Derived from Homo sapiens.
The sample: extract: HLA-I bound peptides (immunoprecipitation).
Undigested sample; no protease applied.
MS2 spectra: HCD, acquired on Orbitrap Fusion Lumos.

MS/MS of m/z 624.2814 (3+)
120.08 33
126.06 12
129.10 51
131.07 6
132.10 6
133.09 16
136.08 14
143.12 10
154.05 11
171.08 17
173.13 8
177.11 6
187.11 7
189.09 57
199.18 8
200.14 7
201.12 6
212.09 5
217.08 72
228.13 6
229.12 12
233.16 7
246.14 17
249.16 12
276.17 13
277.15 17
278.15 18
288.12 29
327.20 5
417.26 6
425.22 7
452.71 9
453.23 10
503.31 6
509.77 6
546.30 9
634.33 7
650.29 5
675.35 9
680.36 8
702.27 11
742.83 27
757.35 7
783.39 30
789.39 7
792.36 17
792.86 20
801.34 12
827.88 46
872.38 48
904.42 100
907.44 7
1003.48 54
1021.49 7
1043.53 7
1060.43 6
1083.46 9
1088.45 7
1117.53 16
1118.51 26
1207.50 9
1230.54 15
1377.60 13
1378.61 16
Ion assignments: [(278.15, "y2 +KM"), (425.22, "y3 +F"), (783.39, "y6 +PNF"), (742.83, "y12++"), (792.36, "y13++ +V"), (827.88, "y14++ +A"), (217.08, "b2 +SE"), (288.12, "b3 +A"), (1088.45, "b10"), (189.09, "a2"), (634.33, "internal PNFFK"), (120.08, "imm. F"), (792.86, "y13++ M+1")]
Candidates:
- SEAVADREDDPNFFKM [90%]
Modifications: none; Calculated mass: 1869.8203 Da; Error: +1.1 ppm; Explained intensity: 34%; Bond coverage: 6 of 15; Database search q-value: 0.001; Taxon: Homo sapiens; Order not fixed by the main ion series: S1-E2, A5-D10, P11-F13, K15-M16